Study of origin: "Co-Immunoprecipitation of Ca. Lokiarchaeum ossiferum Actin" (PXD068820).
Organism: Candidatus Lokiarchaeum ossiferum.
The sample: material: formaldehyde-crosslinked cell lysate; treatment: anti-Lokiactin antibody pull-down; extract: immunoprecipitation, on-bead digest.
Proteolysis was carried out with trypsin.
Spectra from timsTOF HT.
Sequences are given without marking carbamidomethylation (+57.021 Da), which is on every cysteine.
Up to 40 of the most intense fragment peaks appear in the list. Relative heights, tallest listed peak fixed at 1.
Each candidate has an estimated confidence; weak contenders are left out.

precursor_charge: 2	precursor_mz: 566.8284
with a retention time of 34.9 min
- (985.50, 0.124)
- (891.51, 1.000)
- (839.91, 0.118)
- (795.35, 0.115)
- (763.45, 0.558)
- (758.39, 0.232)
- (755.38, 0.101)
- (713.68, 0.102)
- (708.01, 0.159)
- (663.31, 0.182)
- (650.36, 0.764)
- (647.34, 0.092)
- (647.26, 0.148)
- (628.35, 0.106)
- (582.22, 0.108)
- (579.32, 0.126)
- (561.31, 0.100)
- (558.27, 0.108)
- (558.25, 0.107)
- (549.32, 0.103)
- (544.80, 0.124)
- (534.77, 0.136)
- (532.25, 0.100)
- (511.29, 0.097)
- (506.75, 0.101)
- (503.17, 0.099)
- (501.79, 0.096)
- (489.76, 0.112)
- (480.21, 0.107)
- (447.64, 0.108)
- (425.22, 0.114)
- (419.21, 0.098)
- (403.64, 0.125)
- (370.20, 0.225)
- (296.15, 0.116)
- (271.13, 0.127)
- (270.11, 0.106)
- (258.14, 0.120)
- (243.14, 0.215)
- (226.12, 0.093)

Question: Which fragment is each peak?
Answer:
y(4): 579.32
y(5) +A: 650.36
y(6) +I: 763.45
y(7) +Q: 891.51
b(3) +LQQ: 370.20
y(4)-H2O: 561.31

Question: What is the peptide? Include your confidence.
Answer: {"LQQIAQIYR": "high, 98%"}